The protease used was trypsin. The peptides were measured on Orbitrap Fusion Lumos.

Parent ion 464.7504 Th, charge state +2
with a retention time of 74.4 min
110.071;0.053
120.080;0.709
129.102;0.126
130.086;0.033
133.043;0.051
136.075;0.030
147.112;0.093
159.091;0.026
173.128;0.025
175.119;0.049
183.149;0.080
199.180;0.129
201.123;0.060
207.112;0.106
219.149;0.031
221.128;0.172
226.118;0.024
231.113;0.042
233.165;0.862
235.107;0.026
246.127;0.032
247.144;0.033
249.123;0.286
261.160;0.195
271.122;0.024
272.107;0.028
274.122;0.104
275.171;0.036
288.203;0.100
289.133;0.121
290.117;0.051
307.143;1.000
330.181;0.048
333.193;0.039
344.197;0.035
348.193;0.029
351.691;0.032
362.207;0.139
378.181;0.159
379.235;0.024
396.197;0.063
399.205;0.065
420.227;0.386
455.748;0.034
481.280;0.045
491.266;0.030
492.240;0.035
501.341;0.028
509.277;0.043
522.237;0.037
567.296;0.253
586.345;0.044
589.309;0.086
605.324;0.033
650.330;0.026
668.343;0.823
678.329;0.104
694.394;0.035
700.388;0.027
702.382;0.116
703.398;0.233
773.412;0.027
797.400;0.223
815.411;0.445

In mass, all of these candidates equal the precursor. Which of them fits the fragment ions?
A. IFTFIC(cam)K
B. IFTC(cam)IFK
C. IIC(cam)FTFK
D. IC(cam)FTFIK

Final answer: A, IFTFIC(cam)K. Matched ions (b and y): 9 for A, 7 for B, 2 for C and 4 for D.

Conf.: near certain, 99%
Interpreted peaks: y2+ (307.143); a2+ (233.165); y5+ (668.343); imm. F (120.080); y6+ (815.411); y3+ (420.227); FT internal (249.123); y4+ (567.296); y6-H2O+ (797.400); b2+ (261.160); FT-CO internal (221.128); b3+ (362.207); y1-H2O+ (129.102); y2-H2O+ (289.133); IC(cam) internal (274.122); y1+ (147.112); y6-H2O++ (399.205); y2-NH3+ (290.117); imm. C(cam) (133.043); a4+ (481.280); b4+ (509.277); FT-H2O internal (231.113); TFIC(cam) internal (522.237); b3-H2O+ (344.197); precursor-H2O++ (455.748); y1-NH3+ (130.086); IC(cam)-CO internal (246.127); b4-H2O+ (491.266); y5-H2O+ (650.330)